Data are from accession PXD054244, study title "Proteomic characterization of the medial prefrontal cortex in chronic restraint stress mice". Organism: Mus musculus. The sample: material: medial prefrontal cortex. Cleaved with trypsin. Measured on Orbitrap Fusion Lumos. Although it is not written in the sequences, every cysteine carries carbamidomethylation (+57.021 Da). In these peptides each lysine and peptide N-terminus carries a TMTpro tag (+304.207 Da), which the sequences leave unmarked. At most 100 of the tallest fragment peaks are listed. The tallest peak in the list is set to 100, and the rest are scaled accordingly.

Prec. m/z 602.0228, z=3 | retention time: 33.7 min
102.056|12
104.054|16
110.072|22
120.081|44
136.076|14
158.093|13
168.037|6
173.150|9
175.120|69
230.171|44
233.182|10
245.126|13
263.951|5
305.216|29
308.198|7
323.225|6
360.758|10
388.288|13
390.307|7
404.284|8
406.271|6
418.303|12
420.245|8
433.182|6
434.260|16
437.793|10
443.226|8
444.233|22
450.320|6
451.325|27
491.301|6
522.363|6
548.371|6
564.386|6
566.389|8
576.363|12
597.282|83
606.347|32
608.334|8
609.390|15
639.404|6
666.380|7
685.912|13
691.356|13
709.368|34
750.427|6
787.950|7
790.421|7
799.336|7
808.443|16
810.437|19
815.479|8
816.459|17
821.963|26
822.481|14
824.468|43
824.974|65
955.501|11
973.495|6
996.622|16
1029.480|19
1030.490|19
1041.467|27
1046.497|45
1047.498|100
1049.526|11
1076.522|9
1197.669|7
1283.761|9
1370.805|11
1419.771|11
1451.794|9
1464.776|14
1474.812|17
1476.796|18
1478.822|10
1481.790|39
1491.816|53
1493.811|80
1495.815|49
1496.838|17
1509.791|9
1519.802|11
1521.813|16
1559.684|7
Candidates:
- ESSTVFELKR 99%
Mods: only the fixed ones | Chemical formula: C68[13C]14H136N16[15N]4O24 | Calculated monoisotopic mass: 1803.0387 Da | Bonds covered: 7 of 9 | From protein: Elongin-B (Elob, P62869) | Residues: 20-29 | Neutral mass: 1803.047 Da | Order taken from the database: S3-T4, L8-K9
Identified fragments: 175.12 y1 | 360.76 y3 2+ | 996.62 y5 | 1283.76 y8 | 1370.81 y9 | 685.91 y9 2+ | 434.26 b1 | 709.37 b4 | 808.44 b5 | 955.50 b6 | 815.48 b9 2+ | 158.09 y1-NH3 | 691.36 b4-H2O | 790.42 b5-H2O | 102.06 imm(E) | 120.08 imm(F) | 305.22 tag ion